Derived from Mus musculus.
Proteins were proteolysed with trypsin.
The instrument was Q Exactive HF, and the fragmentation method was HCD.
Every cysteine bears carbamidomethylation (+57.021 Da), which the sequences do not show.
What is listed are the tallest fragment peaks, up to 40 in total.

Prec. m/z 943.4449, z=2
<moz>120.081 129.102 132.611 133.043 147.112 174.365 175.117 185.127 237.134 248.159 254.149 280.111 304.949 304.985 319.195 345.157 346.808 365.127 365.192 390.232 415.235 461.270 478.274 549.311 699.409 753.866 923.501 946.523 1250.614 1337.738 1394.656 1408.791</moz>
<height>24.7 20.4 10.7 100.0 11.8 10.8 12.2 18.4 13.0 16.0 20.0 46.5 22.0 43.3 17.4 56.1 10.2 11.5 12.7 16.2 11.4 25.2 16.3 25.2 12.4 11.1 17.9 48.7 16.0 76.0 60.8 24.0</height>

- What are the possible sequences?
  IACFGSGSCPQFLAAATK
Confidence: 99%

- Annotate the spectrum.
  120.081,F immonium
129.102,y_1-H2O
133.043,C(cam) immonium
147.112,y_1
185.127,b_2
248.159,y_2
319.195,y_3
345.157,b_3
365.127,internal CFG
390.232,y_4
461.270,y_5
946.523,y_9
1250.614,y_12
1394.656,y_14